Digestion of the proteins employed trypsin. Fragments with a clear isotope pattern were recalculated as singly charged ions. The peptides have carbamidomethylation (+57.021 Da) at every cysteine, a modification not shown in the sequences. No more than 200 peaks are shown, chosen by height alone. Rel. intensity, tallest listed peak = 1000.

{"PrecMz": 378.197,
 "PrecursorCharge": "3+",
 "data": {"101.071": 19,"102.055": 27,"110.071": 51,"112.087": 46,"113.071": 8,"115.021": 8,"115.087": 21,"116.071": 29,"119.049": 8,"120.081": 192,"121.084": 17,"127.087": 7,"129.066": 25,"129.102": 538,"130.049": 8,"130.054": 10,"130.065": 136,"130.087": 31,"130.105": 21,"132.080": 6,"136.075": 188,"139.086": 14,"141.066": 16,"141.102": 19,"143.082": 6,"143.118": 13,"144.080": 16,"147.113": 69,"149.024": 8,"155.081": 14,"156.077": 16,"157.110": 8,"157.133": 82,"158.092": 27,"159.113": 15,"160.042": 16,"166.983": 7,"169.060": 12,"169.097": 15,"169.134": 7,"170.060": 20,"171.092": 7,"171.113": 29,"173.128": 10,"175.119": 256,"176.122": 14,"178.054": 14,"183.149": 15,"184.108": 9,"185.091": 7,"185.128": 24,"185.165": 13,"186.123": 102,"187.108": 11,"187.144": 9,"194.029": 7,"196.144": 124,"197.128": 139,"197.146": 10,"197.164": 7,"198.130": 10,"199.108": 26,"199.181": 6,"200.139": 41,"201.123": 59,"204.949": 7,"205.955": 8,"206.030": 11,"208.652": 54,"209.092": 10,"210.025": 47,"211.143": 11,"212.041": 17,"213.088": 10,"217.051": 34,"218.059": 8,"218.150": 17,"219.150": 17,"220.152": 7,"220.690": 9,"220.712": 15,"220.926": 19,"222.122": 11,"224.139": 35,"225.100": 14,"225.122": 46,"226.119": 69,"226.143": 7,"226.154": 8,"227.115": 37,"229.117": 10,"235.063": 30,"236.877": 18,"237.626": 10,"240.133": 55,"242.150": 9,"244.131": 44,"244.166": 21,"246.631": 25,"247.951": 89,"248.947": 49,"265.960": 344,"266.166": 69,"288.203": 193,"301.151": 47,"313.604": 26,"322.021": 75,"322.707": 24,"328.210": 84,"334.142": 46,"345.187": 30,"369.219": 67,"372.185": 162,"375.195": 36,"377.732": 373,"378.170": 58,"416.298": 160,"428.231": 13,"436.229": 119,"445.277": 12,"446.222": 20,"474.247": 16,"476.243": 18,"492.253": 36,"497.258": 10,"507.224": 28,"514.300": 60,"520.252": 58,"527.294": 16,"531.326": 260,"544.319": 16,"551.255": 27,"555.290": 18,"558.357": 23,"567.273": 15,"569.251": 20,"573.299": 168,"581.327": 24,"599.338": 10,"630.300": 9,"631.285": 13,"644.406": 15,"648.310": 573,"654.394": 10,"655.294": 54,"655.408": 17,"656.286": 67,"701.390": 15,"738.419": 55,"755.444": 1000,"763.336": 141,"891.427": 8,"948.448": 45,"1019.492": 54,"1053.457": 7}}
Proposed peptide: LAGKDPDFNR
Chance of being right: 99%
Runners-up: n/a
Bond coverage: 8 of 9 | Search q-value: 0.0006 | Measured neutral mass: 1131.569 Da | Order not shown by the fragments: F8-N9
Matched peaks:
imm R-NH3: 112.087
imm F: 120.081
imm F 13C: 121.084
y1-H2O: 157.110
a2: 157.133
y1-NH3: 158.092
y1: 175.119
y1 13C: 176.122
b2: 185.128
b3-H2O: 224.139
b3: 242.150
internal-GKD: 301.151
internal-AGKD: 372.185
y3: 436.229
y7^2: 446.222
y4: 551.255
y5-H2O: 630.300
y5-NH3: 631.285
y5: 648.310
y6: 763.336
y7: 891.427
y8: 948.448
y9: 1019.492